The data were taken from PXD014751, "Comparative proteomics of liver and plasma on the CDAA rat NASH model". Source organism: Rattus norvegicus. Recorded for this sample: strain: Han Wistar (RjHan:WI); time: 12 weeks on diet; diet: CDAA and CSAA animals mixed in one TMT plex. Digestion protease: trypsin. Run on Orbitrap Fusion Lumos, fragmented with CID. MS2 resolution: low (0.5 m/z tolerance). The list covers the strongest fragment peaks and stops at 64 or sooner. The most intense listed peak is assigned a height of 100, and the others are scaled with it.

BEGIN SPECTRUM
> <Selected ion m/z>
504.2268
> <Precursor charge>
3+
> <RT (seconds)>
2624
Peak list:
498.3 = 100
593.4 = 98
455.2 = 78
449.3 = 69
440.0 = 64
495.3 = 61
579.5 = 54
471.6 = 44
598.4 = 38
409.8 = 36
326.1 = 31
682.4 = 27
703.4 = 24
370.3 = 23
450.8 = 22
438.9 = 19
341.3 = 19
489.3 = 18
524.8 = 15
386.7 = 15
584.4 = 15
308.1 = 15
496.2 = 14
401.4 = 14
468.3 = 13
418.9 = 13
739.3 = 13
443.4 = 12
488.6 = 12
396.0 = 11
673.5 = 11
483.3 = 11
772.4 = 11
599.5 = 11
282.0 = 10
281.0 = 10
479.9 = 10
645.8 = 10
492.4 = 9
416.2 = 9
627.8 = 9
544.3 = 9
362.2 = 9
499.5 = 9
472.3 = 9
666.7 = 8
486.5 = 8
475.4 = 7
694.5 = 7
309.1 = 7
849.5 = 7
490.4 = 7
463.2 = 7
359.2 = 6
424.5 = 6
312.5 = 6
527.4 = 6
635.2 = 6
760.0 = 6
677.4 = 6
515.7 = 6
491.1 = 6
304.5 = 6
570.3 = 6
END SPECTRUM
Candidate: [TMT6plex]-EHQDHTAHC[Carbamidomethyl]F, probability 99%
Modifications: a TMT 6/10/11-plex tag on the N-terminus and carbamidomethylation on C9 | Chemical formula: C61[13C]4H92N19[15N]O20S | Theoretical neutral mass: 1509.6622 Da | Precursor mass error: -2.4 ppm | Explained intensity: 39% | Bond coverage: 7 of 9 | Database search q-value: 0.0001 | Termini: one end was not made by the enzyme | Residues whose order the peaks leave open: H2-D4
Peak assignments: 308.1 -> y2-H2O; 326.1 -> y2; 359.2 -> b1; 370.3 -> b4^2; 386.7 -> y6^2; 438.9 -> b5^2; 449.3 -> b9^3; 463.2 -> y3; 468.3 -> a2; 489.3 -> b6^2; 498.3 -> precursor-H2O^3; 524.8 -> b7^2; 584.4 -> b8-H2O^2; 593.4 -> b8^2; 635.2 -> y5; 673.5 -> b9^2; 739.3 -> b4; 772.4 -> y6